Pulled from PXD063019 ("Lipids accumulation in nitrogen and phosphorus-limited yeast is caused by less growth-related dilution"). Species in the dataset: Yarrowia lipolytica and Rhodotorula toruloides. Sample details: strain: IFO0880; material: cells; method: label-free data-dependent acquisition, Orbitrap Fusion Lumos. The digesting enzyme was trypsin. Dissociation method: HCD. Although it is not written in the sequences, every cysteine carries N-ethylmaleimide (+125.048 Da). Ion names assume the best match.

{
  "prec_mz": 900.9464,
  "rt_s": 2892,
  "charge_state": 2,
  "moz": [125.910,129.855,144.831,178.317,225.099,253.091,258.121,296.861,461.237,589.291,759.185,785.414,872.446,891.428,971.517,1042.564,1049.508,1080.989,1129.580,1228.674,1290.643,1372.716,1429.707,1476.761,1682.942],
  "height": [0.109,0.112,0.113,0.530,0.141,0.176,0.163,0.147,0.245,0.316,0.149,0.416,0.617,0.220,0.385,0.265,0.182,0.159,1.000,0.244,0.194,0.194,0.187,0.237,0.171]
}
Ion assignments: 258.121 b2 | 461.237 y5 | 589.291 y7 | 785.414 y9 | 872.446 y10 | 971.517 y11 | 1042.564 y12 | 1129.580 y13 | 1228.674 y14 | 1372.716 y16 | 1429.707 y17
Proposed sequence: AWNGGSVSAVSPVGAGAGEK
ID confidence: almost certain, 99%
Modifications: none
Calculated monoisotopic mass: 1799.8802 Da
Bond coverage: 11 of 19
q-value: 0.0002
Observed mass: 1799.878 Da
Residues the ladder does not order: A1-W2, G5-S6, P12-V13, G14-A15, G16-K20